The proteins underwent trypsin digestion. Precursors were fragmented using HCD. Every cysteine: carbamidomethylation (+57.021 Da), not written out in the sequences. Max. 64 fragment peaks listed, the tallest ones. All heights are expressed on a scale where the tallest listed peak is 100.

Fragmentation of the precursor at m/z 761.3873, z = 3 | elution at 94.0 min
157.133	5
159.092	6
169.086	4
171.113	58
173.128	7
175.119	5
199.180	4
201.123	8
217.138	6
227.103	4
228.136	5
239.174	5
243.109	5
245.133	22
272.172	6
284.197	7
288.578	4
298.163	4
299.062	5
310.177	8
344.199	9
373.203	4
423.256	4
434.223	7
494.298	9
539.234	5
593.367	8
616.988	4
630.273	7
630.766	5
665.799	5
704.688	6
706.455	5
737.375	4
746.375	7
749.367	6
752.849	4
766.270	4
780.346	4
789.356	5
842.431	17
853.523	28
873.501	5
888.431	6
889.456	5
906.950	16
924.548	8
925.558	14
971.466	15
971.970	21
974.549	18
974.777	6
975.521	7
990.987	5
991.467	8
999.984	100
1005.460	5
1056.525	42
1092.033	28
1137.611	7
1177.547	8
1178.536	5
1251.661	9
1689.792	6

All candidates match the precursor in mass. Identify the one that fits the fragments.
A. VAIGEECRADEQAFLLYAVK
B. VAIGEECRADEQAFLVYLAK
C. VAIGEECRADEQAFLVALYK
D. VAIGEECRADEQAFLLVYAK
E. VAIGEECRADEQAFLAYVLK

VAIGEECRADEQAFLVALYK, candidate C. Totals of matched b and y ions: 13 for A, 14 for B, 16 for C, 13 for D and 13 for E.

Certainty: 99%
Identified fragments: b2 at 171.113 | b3 at 284.197 | y2 at 310.177 | y3 at 423.256 | y4 at 494.298 | y5 at 593.367 | y18+++ at 704.688 | y6 at 706.455 | b14-NH3++ at 780.346 | y14++ at 842.431 | y7 at 853.523 | y15++ at 906.950 | y8 at 924.548 | y16++ at 971.466 | y16++ 13C at 971.970 | y17-H2O++ at 990.987 | y17-NH3++ at 991.467 | y17++ at 999.984 | y18++ at 1056.525 | y19++ at 1092.033 | b15 at 1689.792